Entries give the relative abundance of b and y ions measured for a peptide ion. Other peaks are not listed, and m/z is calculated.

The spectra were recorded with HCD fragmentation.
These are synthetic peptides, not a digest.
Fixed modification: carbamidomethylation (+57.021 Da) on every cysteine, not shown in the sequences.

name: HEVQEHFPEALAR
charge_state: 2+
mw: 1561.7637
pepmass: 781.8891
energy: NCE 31
mz: [175.119,267.109,366.177,494.236,623.278,648.838,656.373,713.360,760.337,803.441,907.406,940.500,1069.542,1197.601,1296.670]
intensity: [27,95,26,24,24,29,100,26,31,59,32,78,43,58,59]
assignment: ["y1","b2","b3","b4","b5","y11++","y6","y12++","b6","y7","b7","y8","y9","y10","y11"]

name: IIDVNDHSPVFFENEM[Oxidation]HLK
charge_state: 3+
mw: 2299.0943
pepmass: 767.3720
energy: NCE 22
mz: [227.175,930.423,1037.470]
intensity: [14,29,100]
assignment: ["b2","y15++","y17++"]

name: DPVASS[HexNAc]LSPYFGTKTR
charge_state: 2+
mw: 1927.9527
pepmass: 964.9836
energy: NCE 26
mz: [175.119,213.087,276.167,312.155,383.193,470.225,562.331,709.399,773.891,809.410,872.462,907.470,960.452,969.515,1056.547,1169.631,1459.743,1546.775]
intensity: [4,5,3,32,41,24,14,11,3,12,4,86,3,100,100,25,3,13]
assignment: ["y1","b2","y2","b3","b4","b5","y5","y6","y12++","y13++","y7","y15++","b8","y8","y9","y10","y11","y12"]

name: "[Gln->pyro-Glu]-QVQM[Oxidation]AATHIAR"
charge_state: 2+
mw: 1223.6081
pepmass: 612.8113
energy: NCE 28
mz: [175.119,211.108,246.156,299.177,334.696,339.166,359.240,370.214,443.732,486.202,490.237,496.299,507.761,557.239,597.347,628.276,668.384,729.324,739.421,866.383,886.456,979.467,1050.504]
intensity: [28,10,61,3,3,85,36,6,35,84,3,59,27,41,95,13,100,6,79,14,30,13,9]
assignment: ["y1","b2","y2","y5++","y6++","b3","y3","y7++","y8++","b4","b9++","y4","y9++","b5","y5","b6","y6","b7","y7","b8","y8","b9","b10"]

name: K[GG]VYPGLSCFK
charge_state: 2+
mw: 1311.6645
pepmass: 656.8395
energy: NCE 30
mz: [147.113,294.181,342.214,404.705,430.237,454.212,486.236,505.277,541.244,654.328,711.349,772.435,808.402,971.466,1070.534,1166.566]
intensity: [3,4,19,3,1,6,4,32,10,2,9,2,100,84,9,1]
assignment: ["y1","y2","b2","y7++","b7++","y3","y8++","b3","y4","y5","y6","b6","y7","y8","y9","b9"]

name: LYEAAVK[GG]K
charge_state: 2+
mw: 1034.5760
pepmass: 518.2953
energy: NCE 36
mz: [147.113,277.155,389.251,406.197,477.234,488.319,559.356,630.393,759.436,922.499]
intensity: [5,39,100,8,2,36,36,60,70,22]
assignment: ["y1","b2","y2","b3","b4","y3","y4","y5","y6","y7"]

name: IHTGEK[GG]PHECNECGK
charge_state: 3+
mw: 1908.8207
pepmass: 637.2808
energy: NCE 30
mz: [147.113,204.134,251.150,352.198,364.165,565.721,686.790,751.312,767.281,773.839,779.822,830.346,896.324,898.876,1130.435]
intensity: [2,7,55,9,7,6,7,4,7,5,27,100,5,4,18]
assignment: ["y1","y2","b2","b3","y3","y9++","y10++","y11++","y6","b12++","y12++","y13++","y7","y14++","y9"]

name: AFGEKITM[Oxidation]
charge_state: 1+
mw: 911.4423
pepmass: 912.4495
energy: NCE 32
mz: [166.053,219.113,267.101,276.134,405.177,508.280,533.272,646.356,694.344,747.404]
intensity: [8,26,20,28,45,29,29,100,12,23]
assignment: ["y1","b2","y2","b3","b4","y4","b5","b6","y6","b7"]

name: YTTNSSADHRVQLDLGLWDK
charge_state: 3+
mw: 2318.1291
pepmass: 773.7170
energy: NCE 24
mz: [265.118,740.407,794.871,876.955,920.471,977.492,1028.016,1029.506,1087.019]
intensity: [33,50,33,33,50,50,100,17,17]
assignment: ["b2","y12++","b14++","y15++","y16++","y17++","y18++","b18++","b19++"]

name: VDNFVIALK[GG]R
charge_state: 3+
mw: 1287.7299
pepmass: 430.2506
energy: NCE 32
mz: [175.119,215.103,265.674,301.193,329.146,357.735,417.257,476.214,530.341,575.282,601.378,688.366,714.462,813.531,960.599]
intensity: [16,9,2,3,25,2,19,31,49,7,100,1,65,17,3]
assignment: ["y1","b2","y3++","y4++","b3","y5++","y2","b4","y3","b5","y4","b6","y5","y6","y7"]

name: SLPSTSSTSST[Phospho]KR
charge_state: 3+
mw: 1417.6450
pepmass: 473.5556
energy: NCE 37
mz: [175.119,201.123,303.214,658.292,846.372,933.404]
intensity: [100,36,50,14,17,12]
assignment: ["y1","b2","y2","y5","y7","y8"]

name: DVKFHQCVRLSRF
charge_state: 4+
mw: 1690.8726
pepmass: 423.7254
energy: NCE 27
mz: [166.086,215.103,314.166,339.706,355.859,378.195,389.240,401.545,409.219,450.568,469.255,490.266,493.266,522.303,526.289,533.285,601.814,627.325,675.348]
intensity: [12,5,5,1,1,2,2,17,5,30,15,2,100,2,12,39,26,2,17]
assignment: ["y1","b2","b5++","y5++","y8+++","b6++","y6++","y9+++","y3","y10+++","y7++","b4","y11+++","y4","y12+++","y8++","y9++","b5","y10++"]

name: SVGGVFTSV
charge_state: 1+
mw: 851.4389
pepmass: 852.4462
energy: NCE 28
mz: [187.108,205.118,301.151,306.166,400.219,453.234,547.287,552.303,648.335,666.346,735.367]
intensity: [29,70,96,41,100,96,43,9,95,38,18]
assignment: ["b2","y2","b4","y3","b5","y4","b6","y5","b7","y7","b8"]

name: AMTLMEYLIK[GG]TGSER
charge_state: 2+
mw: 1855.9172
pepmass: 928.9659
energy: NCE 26
mz: [175.119,304.133,391.194,417.217,448.215,549.263,677.300,720.861,777.403,791.401,827.927,840.363,904.485,953.447,1017.569,1066.531,1180.632,1308.669,1309.675,1440.715]
intensity: [14,18,14,14,28,61,17,15,19,100,17,24,80,39,51,19,70,22,62,39]
assignment: ["y1","b3","y3","b4","y4","y5","b6","y11++","y12++","y6","y13++","b7","y7","b8","y8","b9","y9","b10","y10","y11"]